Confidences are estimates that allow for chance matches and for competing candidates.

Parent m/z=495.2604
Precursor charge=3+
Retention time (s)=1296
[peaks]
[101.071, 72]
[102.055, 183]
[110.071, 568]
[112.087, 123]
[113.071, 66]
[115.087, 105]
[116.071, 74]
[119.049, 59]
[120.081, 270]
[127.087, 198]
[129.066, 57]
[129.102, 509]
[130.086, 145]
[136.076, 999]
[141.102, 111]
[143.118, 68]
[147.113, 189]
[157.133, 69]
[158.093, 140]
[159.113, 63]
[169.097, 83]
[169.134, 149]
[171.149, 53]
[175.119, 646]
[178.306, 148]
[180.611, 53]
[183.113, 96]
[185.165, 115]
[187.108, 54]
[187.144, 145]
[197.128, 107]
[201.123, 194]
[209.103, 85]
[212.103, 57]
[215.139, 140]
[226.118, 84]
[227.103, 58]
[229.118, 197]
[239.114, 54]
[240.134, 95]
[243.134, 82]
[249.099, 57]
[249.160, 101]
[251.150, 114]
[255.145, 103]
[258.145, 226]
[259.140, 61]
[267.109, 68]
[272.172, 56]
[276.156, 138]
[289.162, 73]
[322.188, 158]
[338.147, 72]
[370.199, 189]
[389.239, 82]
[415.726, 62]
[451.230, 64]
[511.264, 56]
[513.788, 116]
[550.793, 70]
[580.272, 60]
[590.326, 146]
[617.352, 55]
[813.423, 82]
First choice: IAHEETSVEVIEK
Confidence: 0.99
Mods: none
Monoisotopic mass: 1482.7566 Da
Bond coverage: 7 of 12
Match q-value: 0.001
Taxon: Scylla paramamosain
Order taken from the database: I1-H3, T6-V8, E9-V10
Annotation: 110.071: imm H, 129.102: y1-H2O, 258.145: y2-H2O, 147.113: y1, 102.055: imm E, 322.188: b3, 130.086: y1-NH3, 276.156: y2, 226.118: b4^2+, 389.239: y3, 338.147: int. AHE, 157.133: a2, 451.230: b4, 580.272: b5, 617.352: y5

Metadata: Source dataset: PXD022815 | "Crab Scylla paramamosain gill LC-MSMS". In terms of species, the sample is from Scylla paramamosain. enzyme=trypsin. Recorded with HCD fragmentation (instrument: Orbitrap Fusion Lumos).